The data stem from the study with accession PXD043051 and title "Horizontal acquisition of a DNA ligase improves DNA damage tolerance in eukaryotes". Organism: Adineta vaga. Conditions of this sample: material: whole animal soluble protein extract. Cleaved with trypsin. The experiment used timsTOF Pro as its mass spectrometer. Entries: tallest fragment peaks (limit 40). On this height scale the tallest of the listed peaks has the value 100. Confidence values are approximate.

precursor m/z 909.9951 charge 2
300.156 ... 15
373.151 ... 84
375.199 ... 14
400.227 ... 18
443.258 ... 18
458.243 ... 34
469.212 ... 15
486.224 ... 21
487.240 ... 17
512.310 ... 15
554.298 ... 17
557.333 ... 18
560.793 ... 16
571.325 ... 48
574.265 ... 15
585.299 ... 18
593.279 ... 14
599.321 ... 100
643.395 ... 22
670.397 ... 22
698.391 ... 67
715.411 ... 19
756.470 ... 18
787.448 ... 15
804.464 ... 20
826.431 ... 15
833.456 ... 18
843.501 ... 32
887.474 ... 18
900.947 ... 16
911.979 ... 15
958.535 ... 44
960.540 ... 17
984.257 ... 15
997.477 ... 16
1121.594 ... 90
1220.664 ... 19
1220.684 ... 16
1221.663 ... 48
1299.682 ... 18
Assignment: WADLLVYDSIQNILR 99%
Formula: C84H131N21O24; Monoisotopic mass: 1817.9676 Da; Mass error: +4.4 ppm; Intensity explained: 54%; Bond coverage: 7 of 14; Peptide ends: one end was not made by the enzyme
Ion assignments:
300.156 ... 15 internal ADL
373.151 ... 84 b(3)
375.199 ... 14 ?
400.227 ... 18 ?
443.258 ... 18 ?
458.243 ... 34 ?
469.212 ... 15 ?
486.224 ... 21 ?
487.240 ... 17 ?
512.310 ... 15 ?
554.298 ... 17 ?
557.333 ... 18 ?
560.793 ... 16 ?
571.325 ... 48 a(5)
574.265 ... 15 ?
585.299 ... 18 ?
593.279 ... 14 ?
599.321 ... 100 b(5)
643.395 ... 22 y(5)
670.397 ... 22 a(6)
698.391 ... 67 b(6)
715.411 ... 19 y(12)-NH3(2+)
756.470 ... 18 y(6)
787.448 ... 15 ?
804.464 ... 20 ?
826.431 ... 15 ?
833.456 ... 18 ?
843.501 ... 32 y(7)
887.474 ... 18 ?
900.947 ... 16 ?
911.979 ... 15 ?
958.535 ... 44 y(8)
960.540 ... 17 ?
984.257 ... 15 ?
997.477 ... 16 ?
1121.594 ... 90 y(9)
1220.664 ... 19 y(10)
1220.684 ... 16 ?
1221.663 ... 48 ?
1299.682 ... 18 ?